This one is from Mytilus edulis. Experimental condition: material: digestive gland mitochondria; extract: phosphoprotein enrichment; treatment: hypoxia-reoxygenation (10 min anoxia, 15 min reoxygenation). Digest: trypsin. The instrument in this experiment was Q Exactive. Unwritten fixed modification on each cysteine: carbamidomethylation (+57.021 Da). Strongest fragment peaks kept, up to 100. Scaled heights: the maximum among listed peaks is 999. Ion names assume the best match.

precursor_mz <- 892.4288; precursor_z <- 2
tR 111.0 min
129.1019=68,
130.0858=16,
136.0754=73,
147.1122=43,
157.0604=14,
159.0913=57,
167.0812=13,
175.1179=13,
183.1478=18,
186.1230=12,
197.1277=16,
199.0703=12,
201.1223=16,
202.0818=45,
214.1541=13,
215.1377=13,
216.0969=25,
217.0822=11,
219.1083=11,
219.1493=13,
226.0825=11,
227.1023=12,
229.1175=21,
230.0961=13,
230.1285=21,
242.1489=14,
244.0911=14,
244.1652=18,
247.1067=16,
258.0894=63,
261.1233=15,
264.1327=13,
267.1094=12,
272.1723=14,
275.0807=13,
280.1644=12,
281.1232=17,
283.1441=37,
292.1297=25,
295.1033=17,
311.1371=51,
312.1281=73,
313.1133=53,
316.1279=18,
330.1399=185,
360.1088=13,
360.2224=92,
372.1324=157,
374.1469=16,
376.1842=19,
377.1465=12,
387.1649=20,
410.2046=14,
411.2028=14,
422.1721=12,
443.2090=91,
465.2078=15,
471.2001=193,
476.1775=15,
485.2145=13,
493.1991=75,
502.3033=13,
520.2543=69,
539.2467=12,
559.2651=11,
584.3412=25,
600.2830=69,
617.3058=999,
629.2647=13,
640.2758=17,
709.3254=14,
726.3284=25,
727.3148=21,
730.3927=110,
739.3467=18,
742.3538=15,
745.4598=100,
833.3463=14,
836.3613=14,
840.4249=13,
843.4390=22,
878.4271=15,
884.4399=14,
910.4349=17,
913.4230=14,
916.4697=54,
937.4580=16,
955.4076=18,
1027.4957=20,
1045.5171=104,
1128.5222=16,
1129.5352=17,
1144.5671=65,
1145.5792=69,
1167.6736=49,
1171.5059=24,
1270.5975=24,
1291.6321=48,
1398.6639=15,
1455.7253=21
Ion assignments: y1 +K at 147.1122, y3 +NV at 360.2224, y4 +C at 520.2543, y5 +P at 617.3058, y6 +I at 730.3927, y7 +W at 916.4697, y8 +E at 1045.5171, y9 +V at 1144.5671, y10 +F at 1291.6321, b2 +NS at 202.0818, b3 +Q at 330.1399, b4 +Y at 493.1991, b5 +F at 640.2758, b6 +V at 739.3467, y1-H2O at 129.1019, y1-NH3 at 130.0858, y5-NH3 at 600.2830, y8-H2O at 1027.4957, b3-H2O at 312.1281, b3-NH3 at 313.1133, b4-NH3 at 476.1775, a4 at 465.2078, int(VE-CO) at 201.1223, int(SQ) at 216.0969, int(VE) at 229.1175, int(PC-CO) at 230.0961, int(PC) at 258.0894, int(QY-CO) at 264.1327, int(CN) at 275.0807, int(YF-CO) at 283.1441, int(QY) at 292.1297, int(YF) at 311.1371, int(EW) at 316.1279, int(PCN) at 372.1324, int(CNV) at 374.1469, int(FVE) at 376.1842, int(YFV) at 410.2046, int(PCNV) at 471.2001, int(IPCN) at 485.2145, int(YFVE) at 539.2467, imm. Y at 136.0754, imm. W at 159.0913, y9 M+1 at 1145.5792
Proposed peptide: NSQYFVEWIPCNVK - 99%
Mods: only the fixed ones | Molecular formula: C82H118N20O23S | Calculated mass: 1782.8399 Da | Error: +1.7 ppm | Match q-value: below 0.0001 | Order not fixed by the main ion series: N1-S2, N12-V13